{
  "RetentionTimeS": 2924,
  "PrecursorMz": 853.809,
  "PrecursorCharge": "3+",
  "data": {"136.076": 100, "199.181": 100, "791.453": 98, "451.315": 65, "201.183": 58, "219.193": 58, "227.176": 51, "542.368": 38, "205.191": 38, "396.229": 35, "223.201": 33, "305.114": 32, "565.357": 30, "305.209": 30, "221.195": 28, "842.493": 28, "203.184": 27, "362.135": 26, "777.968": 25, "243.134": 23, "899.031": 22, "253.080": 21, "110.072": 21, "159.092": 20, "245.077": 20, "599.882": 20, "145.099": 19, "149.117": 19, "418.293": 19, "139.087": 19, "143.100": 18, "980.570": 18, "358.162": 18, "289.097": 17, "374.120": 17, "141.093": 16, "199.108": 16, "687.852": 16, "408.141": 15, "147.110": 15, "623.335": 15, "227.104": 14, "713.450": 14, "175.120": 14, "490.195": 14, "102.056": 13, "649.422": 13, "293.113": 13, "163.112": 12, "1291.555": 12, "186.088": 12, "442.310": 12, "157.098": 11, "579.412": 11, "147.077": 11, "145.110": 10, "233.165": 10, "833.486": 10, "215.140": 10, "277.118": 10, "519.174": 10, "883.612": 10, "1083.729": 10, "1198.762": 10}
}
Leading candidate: LLEDEYLEEQVDSIK[+304.2054]K[+304.2054]
Assignment confidence: 99%
Modifications: an iTRAQ 8-plex tag on K15 and an iTRAQ 8-plex tag on K16
Elemental formula: C100[13C]14H187N25[15N]2O38
Monoisotopic mass: 2558.3941 Da
Share of listed intensity explained: 39%
Bonds covered: 11 of 15
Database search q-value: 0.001
Neutral mass: 2558.405 Da
Order taken from the database: E3-E5, S13-I14
Ion assignments: 102.056: imm. E, 136.076: imm. Y, 199.181: a2, 227.176: b2, 358.162: internal-LED, 374.120: internal-EDE, 408.141: internal-DEY, 442.310: y2 2+, 451.315: y1, 542.368: y4 2+, 599.882: y5 2+, 649.422: y6 2+, 713.450: y7 2+, 777.968: y8 2+, 833.486: y9-H2O 2+, 842.493: y9 2+, 883.612: y2, 899.031: y10 2+, 980.570: y11 2+, 1083.729: y4, 1198.762: y5

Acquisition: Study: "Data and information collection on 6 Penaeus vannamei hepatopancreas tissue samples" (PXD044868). The biological material was derived from Penaeus vannamei. Conditions of this sample: material: hepatopancreas; treatment: white spot syndrome virus infection; time: 12 h post infection. Proteins were digested with trypsin. The experiment used Q Exactive HF as its mass spectrometer.